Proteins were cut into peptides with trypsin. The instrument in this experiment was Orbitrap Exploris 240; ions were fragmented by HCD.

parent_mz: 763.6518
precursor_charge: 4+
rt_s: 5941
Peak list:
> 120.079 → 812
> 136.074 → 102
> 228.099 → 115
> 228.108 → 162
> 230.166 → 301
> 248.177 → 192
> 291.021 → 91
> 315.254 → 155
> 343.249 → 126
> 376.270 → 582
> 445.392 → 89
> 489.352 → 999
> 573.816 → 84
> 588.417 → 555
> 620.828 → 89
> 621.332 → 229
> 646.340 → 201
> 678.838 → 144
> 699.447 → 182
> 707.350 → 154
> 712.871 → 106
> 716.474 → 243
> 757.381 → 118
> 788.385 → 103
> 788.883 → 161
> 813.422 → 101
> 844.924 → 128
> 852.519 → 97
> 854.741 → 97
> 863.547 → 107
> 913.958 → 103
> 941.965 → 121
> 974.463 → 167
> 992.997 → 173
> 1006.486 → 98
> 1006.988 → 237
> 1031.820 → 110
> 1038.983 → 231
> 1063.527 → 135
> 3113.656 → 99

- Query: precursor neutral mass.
  3050.578 Da, the result of (m/z minus 1.00728) times 4.

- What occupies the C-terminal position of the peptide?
  Lysine (K).

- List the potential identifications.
  (tmt)-IYDM(ox)DK(tmt)DGYISNGELFQVLK(tmt)
Conf.: almost certain, 99%

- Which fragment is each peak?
  - 120.079: imm. F
- 136.074: imm. Y
- 230.166: intact tag
- 315.254: a1
- 343.249: b1
- 376.270: y1
- 489.352: y2
- 588.417: y3
- 620.828: b6(2+)
- 621.332: b3
- 699.447: y4-NH3
- 716.474: y4
- 788.385: b9(2+)
- 788.883: b9(2+) M+1
- 844.924: b10(2+)
- 863.547: y5